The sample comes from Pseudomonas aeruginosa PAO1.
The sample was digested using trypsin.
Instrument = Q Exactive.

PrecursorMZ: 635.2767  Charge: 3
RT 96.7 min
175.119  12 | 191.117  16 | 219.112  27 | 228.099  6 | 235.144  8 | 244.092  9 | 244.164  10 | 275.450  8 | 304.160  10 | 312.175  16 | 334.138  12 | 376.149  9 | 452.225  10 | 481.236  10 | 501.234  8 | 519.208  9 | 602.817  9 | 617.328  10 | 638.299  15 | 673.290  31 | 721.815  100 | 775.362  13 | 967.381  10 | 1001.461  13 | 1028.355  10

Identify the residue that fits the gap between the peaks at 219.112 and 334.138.
Here the gap is 115.026, a match for aspartate (D) with its residue mass of 115.027.

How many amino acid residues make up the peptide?
Residues: 16.

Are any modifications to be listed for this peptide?
Yes, record carbamidomethylation on C8.

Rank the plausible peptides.
#1 FADQPPSC[Carbamidomethyl]PEHWGGYR	0.99

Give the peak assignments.
y1 (175.119), a2 (191.117), b2 (219.112), DQ internal (244.092), b3 (334.138), y4 (452.225), y8^2+ (501.234), y5 (638.299), y11^2+ (673.290), y12^2+ (721.815), y6 (775.362), y8 (1001.461)

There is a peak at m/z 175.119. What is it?
m/z 175.119 is y1: the last residue (R), charge 1+.